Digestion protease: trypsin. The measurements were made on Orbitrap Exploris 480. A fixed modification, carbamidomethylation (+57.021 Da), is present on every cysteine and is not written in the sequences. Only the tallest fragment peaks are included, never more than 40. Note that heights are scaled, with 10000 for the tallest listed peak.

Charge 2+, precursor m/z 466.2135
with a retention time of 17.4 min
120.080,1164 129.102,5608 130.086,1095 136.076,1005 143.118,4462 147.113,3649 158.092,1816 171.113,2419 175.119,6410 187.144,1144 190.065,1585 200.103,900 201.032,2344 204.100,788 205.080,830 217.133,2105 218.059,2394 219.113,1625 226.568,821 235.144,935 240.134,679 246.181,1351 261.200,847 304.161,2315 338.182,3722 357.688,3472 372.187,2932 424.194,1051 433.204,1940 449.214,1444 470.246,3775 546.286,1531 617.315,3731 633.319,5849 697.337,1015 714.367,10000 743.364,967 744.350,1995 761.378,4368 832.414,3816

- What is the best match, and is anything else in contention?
  GCPFGTHR
Chance of being right: 0.98

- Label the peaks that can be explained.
  y1 175.119 | y4 470.246 | y5 617.315 | y6 714.367 | y6(2+) 357.688 | b2 218.059 | y1-NH3 158.092 | y6-NH3 697.337 | a2 190.065 | immonium F 120.080
Probably co-isolated: VAQSIEER, charge 2, m/z 466.25; its peaks: b2 171.113 | y2 304.161 | y3 433.204 | y4 546.286 | y5 633.319 | y6 761.378 | y7 832.414